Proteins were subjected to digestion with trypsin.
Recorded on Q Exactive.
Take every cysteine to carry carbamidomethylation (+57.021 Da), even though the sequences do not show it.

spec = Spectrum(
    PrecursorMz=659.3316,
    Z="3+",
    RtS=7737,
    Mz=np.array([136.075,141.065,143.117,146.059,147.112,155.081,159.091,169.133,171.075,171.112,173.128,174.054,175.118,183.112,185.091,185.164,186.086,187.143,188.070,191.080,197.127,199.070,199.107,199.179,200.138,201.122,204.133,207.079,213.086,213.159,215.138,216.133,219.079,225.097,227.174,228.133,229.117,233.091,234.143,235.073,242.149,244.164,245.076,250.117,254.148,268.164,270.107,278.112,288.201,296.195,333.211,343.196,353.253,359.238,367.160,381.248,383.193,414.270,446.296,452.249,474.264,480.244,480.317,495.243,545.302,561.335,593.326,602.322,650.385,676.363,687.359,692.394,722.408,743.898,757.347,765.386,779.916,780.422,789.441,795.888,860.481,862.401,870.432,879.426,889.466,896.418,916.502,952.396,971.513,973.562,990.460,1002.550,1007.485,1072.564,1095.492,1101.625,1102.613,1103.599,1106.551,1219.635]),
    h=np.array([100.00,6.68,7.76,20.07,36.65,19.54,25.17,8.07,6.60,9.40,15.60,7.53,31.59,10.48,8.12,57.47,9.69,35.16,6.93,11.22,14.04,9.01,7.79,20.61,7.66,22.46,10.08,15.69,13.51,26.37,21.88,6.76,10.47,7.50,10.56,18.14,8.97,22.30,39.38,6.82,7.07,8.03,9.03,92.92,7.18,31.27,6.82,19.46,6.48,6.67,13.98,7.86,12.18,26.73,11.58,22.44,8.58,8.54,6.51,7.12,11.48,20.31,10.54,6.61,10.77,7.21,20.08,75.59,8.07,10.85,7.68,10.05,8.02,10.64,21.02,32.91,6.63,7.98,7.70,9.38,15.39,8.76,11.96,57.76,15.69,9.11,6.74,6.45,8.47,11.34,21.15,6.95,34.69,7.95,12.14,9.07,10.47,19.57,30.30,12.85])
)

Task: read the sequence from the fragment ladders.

Precursor at m/z 659.3316 and 3+, hence neutral mass 1974.973 Da.

y ladder, read from the C-terminal end, beginning with water plus a proton (19.018):
y1 175.118: +156.100 = R
y2 288.201: +113.083 = L/I
y3 359.238: +71.037 = A
y4 474.264: +115.026 = D
y5 545.302: +71.038 = A
y6 602.322: +57.020 = G
y7 765.386: +163.064 = Y
y8 879.426: +114.040 = N
y9 1007.485: +128.059 = Q
y10 1106.551: +99.066 = V
y11 1219.635: +113.084 = L/I
Mass difference, last y ion to MH+: 756.35 = residues not identified by this step

The b ladder begins at 1.007 (a proton) and is read from the N-terminus:
b2 278.112: +277.105 = a gap (could be N + Y, in either order)
b? 757.347: +479.235 = residues not identified by this step
b? 870.432: +113.085 = L/I

Sequence with mass gaps: <277.105><479.235>LVQNYGADALR. Read L as L or I.

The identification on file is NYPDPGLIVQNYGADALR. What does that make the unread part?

277.105 = NY (calculated 277.106)
479.235 = PDPGL (calculated 479.238)
Its calculated mass is 1974.980 Da, and the precursor gives 1974.973.

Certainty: 99%
Ions assigned:
136.075: Imm-Y
250.117: a(2)
602.322: y(6)
879.426: y(8)
1007.485: y(9)
765.386: y(7)
175.118: y(1)
268.164: int PGL
1106.551: y(10)
359.238: y(3)
381.248: int PGLI
990.460: y(9)-NH3
757.347: b(7)
480.244: int PDPGL
593.326: int PDPGLI
278.112: b(2)
1219.635: y(11)
870.432: b(8)
367.160: int PDPG
474.264: y(4)
545.302: y(5)
743.898: y(14)^2
480.317: int PGLIV
862.401: y(8)-NH3
383.193: y(7)^2
270.107: int DPG
495.243: y(9)-H2O^2
288.201: y(2)